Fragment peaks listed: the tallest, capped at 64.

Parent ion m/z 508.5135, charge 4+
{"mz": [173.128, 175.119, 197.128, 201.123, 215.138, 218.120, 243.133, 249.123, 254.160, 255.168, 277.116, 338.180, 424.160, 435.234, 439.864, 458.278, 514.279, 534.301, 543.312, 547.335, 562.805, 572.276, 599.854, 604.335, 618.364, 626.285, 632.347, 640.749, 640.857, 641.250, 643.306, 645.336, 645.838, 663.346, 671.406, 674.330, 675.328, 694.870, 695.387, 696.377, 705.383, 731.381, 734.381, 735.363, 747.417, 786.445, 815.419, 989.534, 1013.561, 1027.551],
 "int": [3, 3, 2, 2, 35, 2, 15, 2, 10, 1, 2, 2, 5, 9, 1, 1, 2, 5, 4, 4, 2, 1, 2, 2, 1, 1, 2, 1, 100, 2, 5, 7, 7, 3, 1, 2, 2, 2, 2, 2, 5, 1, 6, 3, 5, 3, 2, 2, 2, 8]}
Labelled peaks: {"y5": 543.312, "y6": 671.406, "y7": 786.445, "y9": 1013.561, "y11^2+": 645.336, "y12^2+": 694.870, "b5": 572.276, "b6": 643.306, "y10-H2O^2+": 562.805, "b6-NH3": 626.285, "y11^2+ M+1": 645.838}
Hits:
#1 ADKQEAVFENLDKPGEIK	0.90
Chemical formula: C89H143N23O31; Precursor mass error: -3.5 ppm; Matched intensity: 12%; Bonds covered: 7 of 17; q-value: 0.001; Observed mass: 2030.025 Da; Order not shown by the fragments: A1-E5, F8-E9, N10-L11, P14-K18
Likely interfering peptide: LEPRPPVAEVPYR, charge 3, m/z 508.28; its peaks: y1 175.119, b2 243.133, y2 338.180, y3 435.234, y4 534.301, y5 663.346, y6 734.381, b9 989.534, y9 1027.551

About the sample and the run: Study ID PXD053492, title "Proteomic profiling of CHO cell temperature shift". Species of origin: Cricetulus griseus. Sample conditions: strain: CHO-K1 (monoclonal antibody producing); material: cells; medium: SFM-II; treatment: 37 °C (no shift). The protein sample was treated with trypsin for digestion. The measurements used Orbitrap Eclipse as the mass spectrometer and HCD for fragmentation.